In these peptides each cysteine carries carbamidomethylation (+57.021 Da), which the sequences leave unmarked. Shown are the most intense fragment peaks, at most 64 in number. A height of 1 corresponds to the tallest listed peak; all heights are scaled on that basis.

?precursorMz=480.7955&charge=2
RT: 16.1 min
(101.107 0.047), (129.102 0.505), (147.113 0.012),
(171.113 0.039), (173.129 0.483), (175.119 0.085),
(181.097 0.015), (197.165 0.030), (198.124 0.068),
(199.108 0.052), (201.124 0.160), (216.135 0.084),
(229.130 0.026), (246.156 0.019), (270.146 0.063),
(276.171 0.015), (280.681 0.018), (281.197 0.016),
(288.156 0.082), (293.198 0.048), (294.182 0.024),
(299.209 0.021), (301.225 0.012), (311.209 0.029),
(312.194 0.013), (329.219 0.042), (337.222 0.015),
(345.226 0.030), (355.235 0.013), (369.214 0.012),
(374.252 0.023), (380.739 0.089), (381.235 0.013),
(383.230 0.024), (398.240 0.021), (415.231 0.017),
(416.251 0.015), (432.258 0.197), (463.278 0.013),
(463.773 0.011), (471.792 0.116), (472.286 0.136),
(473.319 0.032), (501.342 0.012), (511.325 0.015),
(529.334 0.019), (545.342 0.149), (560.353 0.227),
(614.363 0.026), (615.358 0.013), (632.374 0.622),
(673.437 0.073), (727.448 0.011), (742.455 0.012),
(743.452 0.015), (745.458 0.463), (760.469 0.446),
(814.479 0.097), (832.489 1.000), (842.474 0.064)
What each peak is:
101.107: a(1)
129.102: y(1)-H2O
147.113: y(1)
173.129: internal SI-CO
198.124: b(2)-H2O
199.108: b(2)-NH3
201.124: internal SI
216.135: b(2)
301.225: a(3)
311.209: b(3)-H2O
312.194: b(3)-NH3
329.219: b(3)
471.792: precursor-H2O^2
472.286: precursor-NH3^2
614.363: b(5)
632.374: y(5)
727.448: b(6)
745.458: y(6)
814.479: b(7)
832.489: y(7)
Best match: KSIERISK
Confidence: fairly confident
PTMs: none; Chemical formula: C41H77N13O13; Precursor error: +0.1 ppm; Explained intensity: 66%; Bond coverage: 6 of 7; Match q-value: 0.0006; Protein: Nuclear transcription factor Y subunit nfya-2 (nfya-2, Q5ZEP9); Species: Caenorhabditis elegans; Measured neutral mass: 959.576 Da; Order taken from the database: E4-R5

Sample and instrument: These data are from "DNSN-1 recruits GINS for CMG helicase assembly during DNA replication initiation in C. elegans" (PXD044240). The sample was prepared from Caenorhabditis elegans. Embryo extracts; GFP-Trap or IgG immunoprecipitation of GFP- or TAP-tagged proteins; SDS-PAGE on 4-12% Bis-Tris gels; each lane cut into 40 slices; in-gel trypsin digest; LC-MS/MS on a Q Exactive; Scaffold analysis. Recorded for this sample: material: embryo extract; extract: immunoprecipitation of GFP- or TAP-tagged protein. Proteolytic enzyme: trypsin. Instrument: Q Exactive.